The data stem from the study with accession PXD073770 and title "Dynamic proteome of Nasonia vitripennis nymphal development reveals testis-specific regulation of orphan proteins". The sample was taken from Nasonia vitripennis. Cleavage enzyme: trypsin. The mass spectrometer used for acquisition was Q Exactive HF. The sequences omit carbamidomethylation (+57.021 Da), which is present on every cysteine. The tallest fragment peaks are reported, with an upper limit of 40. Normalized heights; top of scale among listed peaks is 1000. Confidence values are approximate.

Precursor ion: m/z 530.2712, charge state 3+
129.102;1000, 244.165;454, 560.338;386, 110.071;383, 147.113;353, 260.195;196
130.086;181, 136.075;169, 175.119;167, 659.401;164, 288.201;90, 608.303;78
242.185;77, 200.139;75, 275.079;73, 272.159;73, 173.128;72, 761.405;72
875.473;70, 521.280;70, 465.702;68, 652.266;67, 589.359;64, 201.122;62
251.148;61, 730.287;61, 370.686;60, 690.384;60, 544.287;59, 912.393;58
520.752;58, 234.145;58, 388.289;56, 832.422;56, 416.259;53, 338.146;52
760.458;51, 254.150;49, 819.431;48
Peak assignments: y1 +K = 147.113, y3 +LK = 388.289, y5 +GD = 560.338, y6 +V = 659.401, y7 +T = 760.458, y8 +D = 875.473, y10++ +PD = 544.287, b8++ = 465.702, y1-H2O = 129.102, y1-NH3 = 130.086, y5-NH3++ = 272.159, b8-H2O = 912.393
Best candidate: VKCNPDDTVGDLKK
Posterior probability: 98%
Mods: only the fixed ones; Molecular formula: C66H113N19O24S; Share of listed intensity explained: 47%; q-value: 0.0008; Protein: Ubiquitin-like protein 5 (100114203, A0A7M7LRA1); Taxon: Nasonia vitripennis; Precursor neutral mass: 1587.792 Da